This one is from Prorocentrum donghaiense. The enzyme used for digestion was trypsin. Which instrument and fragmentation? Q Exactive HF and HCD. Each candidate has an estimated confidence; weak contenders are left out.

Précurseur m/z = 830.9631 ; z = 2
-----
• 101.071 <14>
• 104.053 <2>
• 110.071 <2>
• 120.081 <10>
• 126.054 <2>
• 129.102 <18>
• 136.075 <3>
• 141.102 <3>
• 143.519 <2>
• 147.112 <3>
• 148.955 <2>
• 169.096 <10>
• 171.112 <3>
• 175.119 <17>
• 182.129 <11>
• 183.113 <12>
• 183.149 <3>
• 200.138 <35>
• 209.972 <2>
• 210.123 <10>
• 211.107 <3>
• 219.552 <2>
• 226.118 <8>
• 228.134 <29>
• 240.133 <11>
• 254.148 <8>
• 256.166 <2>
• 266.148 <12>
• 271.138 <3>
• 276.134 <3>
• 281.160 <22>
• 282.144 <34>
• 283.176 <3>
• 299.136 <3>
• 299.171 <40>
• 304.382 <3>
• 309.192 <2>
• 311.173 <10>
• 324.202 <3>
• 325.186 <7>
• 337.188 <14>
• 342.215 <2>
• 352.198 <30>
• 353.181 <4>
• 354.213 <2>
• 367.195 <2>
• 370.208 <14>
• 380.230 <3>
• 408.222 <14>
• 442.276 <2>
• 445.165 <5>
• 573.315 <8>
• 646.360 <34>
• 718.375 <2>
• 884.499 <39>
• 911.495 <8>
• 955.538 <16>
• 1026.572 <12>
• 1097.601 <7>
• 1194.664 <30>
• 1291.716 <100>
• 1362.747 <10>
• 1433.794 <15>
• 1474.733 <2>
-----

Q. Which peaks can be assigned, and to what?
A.
- y1+ +R, 175.12
- y4+ +APV, 442.28
- y5+ +M, 573.32
- y8+ +PTI, 884.50
- y9+ +A, 955.54
- y10+ +A, 1026.57
- y11+ +A, 1097.60
- y12+ +P, 1194.66
- y13+ +P, 1291.72
- y13++, 646.36
- y14+ +A, 1362.75
- y15+ +A, 1433.79
- b2+ +QV, 228.13
- b3+ +A, 299.17
- b4+ +A, 370.21
- y3-NH3+, 354.21
- b2-H2O+, 210.12
- b2-NH3+, 211.11
- b3-H2O+, 281.16
- b3-NH3+, 282.14
- b4-H2O+, 352.20
- b4-NH3+, 353.18
- a1+, 101.07
- a2+, 200.14
- a4+, 342.22
- internal-AP-CO, 141.10
- internal-AP, 169.10
- internal-VA, 171.11
- internal-AAP, 240.13
- internal-APP, 266.15
- internal-PAAA, 311.17
- internal-AAPP, 337.19
- internal-PPAAA, 408.22
- imm(M), 104.05

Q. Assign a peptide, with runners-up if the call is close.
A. QVAAPPAAAPTIMAPVR 99%